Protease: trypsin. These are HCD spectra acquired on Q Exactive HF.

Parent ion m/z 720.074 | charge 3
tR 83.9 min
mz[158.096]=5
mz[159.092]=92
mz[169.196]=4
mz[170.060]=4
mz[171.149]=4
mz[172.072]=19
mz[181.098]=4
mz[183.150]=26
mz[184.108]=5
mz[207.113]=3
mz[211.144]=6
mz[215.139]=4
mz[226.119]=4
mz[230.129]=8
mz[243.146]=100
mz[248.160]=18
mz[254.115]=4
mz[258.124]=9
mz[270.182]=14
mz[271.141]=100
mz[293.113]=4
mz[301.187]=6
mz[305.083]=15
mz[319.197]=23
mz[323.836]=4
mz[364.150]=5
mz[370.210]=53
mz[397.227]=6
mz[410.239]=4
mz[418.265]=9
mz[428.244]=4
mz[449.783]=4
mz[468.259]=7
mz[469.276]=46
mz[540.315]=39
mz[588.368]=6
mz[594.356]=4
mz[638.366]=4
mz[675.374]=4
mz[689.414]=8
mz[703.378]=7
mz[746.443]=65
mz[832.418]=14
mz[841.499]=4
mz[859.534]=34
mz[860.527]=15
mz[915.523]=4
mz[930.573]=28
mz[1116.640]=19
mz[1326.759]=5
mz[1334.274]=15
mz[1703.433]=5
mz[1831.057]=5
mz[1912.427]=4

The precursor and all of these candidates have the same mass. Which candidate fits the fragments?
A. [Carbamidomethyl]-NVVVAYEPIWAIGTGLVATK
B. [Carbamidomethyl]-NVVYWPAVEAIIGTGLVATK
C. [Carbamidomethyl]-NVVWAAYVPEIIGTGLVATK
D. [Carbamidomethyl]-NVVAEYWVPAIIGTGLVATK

A fits best. Ion types: b and y; matched: 17 for A, 10 for B, 10 for C and 10 for D.

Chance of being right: 90%
Peak assignments: 248.16 -> y2 +TK | 319.20 -> y3 +A | 418.27 -> y4 +V | 588.37 -> y6 +GL | 689.41 -> y7 +T | 746.44 -> y8 +G | 859.53 -> y9 +I | 930.57 -> y10 +A | 1116.64 -> y11 +W | 1326.76 -> y13 +PI | 172.07 -> b1 +[Carbamidomethyl]-N | 271.14 -> b2 +V | 370.21 -> b3 +V | 469.28 -> b4 +V | 540.32 -> b5 +A | 703.38 -> b6 +Y | 832.42 -> b7 +E | 301.19 -> y3-H2O | 254.12 -> b2-NH3 | 243.15 -> a2 | 183.15 -> internal-PI-CO | 211.14 -> internal-PI | 230.13 -> internal-WA-CO | 258.12 -> internal-WA | 270.18 -> internal-VVA | 293.11 -> internal-YE | 364.15 -> internal-AYE | 468.26 -> internal-PIWA | 638.37 -> internal-PIWAIG | 159.09 -> immonium W